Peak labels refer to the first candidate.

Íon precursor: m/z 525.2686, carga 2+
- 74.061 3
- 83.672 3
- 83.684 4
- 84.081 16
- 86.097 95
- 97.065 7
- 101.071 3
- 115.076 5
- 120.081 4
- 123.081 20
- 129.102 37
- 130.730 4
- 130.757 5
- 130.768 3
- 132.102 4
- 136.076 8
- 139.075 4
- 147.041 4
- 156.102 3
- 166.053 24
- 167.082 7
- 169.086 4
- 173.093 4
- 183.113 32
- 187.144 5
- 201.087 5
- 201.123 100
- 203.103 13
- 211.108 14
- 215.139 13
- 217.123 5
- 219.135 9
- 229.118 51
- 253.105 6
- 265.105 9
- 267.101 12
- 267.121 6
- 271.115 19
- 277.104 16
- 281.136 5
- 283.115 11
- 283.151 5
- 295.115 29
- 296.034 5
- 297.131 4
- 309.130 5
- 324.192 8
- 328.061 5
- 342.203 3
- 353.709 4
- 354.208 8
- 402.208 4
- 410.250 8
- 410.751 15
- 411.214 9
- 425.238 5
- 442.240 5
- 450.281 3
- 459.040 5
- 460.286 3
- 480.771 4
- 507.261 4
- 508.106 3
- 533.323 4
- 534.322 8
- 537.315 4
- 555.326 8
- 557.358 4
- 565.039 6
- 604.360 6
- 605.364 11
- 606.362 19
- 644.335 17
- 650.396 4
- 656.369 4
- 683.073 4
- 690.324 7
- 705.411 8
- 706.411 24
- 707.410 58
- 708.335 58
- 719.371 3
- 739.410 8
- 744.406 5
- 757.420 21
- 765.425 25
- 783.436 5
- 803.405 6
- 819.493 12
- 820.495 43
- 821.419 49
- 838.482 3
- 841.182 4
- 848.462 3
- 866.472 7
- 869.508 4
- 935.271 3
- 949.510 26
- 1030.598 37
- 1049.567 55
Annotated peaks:
  166.053 y1 +M[Oxidation]
  267.101 y2 +T
  708.335 y6
  821.419 y7 +I
  411.214 y7^2+
  229.118 b2 +EV
  342.203 b3 +I
  555.326 b5 +GR
  783.436 b7 +LD
  203.103 y2-CH4SO
  644.335 y6-CH4SO
  690.324 y6-H2O
  757.420 y7-CH4SO
  803.405 y7-H2O
  402.208 y7-H2O^2+
  211.108 b2-H2O
  324.192 b3-H2O
  537.315 b5-H2O
  650.396 b6-H2O
  765.425 b7-H2O
  866.472 b8-H2O
  201.123 a2
  442.240 internal GRLD
  74.061 imm T
  86.097 imm L/I
Interpretation: EVIGRLDTM[Oxidation] (firm, 99%)
Mods: oxidation on M9
Monoisotopic mass: 1048.5223 Da
Precursor mass error: +0.3 ppm
Explained intensity: 42%
Bond coverage: 5 of 8

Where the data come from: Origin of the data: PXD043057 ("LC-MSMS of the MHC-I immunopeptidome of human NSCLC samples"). This one is from Homo sapiens. Experimental condition: material: lung tumor tissue; clinical group: non-small cell lung carcinoma; extract: MHC class I immunoprecipitation (W6/32), eluted peptides. Prep note: protease digestion skipped. Instrument | orbitrap.